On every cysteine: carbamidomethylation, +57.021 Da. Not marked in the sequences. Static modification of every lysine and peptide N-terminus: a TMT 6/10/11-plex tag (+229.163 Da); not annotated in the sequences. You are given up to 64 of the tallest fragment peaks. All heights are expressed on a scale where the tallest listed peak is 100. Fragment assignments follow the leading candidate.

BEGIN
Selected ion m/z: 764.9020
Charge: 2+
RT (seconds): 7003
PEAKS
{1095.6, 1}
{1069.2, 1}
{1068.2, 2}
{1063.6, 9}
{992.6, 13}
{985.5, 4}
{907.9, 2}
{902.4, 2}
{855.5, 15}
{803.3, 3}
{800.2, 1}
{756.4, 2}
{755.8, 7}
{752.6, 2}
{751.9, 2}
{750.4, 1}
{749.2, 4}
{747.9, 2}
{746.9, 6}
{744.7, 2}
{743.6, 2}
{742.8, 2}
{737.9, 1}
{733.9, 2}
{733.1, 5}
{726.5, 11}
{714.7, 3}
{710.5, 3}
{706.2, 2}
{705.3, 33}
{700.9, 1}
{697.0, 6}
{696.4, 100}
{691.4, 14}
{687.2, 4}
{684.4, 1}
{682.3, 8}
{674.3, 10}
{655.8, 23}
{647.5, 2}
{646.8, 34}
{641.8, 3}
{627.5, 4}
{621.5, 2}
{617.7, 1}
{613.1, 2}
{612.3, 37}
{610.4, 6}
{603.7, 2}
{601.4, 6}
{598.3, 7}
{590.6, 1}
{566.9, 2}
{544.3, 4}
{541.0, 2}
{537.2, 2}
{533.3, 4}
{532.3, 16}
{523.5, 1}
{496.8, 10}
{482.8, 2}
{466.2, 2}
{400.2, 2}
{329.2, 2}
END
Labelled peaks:
mz,ion
674.3,y6
803.3,y7
400.2,b2
627.5,b4
726.5,b5
855.5,b6
992.6,b7
496.8,b7(2+)
1063.6,b8
532.3,b8(2+)
612.3,b9(2+)
655.8,b10(2+)
705.3,b11(2+)
610.4,b4-NH3
646.8,b10-H2O(2+)
696.4,b11-H2O(2+)
Best candidate: GLQVVEHACSVT - confident
Chemical formula: C62[13C]4H110N17[15N]O21S | Theoretical neutral mass: 1527.7918 Da | Precursor error: -1.5 ppm | Bonds covered: 9 of 11 | Protein: Methylmalonate-semialdehyde/malonate-semialdehyde dehydrogenase [acylating], mitochondrial (Aldh6a1, Q02253) | Location: 141-152 | Peptide ends: one end was not made by the enzyme | Order taken from the database: G1-L2, Q3-V4

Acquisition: The sample originates from Rattus norvegicus. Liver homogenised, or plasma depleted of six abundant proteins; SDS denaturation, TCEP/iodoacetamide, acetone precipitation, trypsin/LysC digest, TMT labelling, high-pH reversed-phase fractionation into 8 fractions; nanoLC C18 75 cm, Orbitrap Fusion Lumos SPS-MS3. Recorded for this sample: strain: Han Wistar (RjHan:WI); time: 12 weeks on diet; diet: CDAA and CSAA animals mixed in one TMT plex. Protein digestion was performed with trypsin. Instrument: Orbitrap Fusion Lumos; fragmentation: CID. The fragment scans are low resolution (about ±0.5 m/z).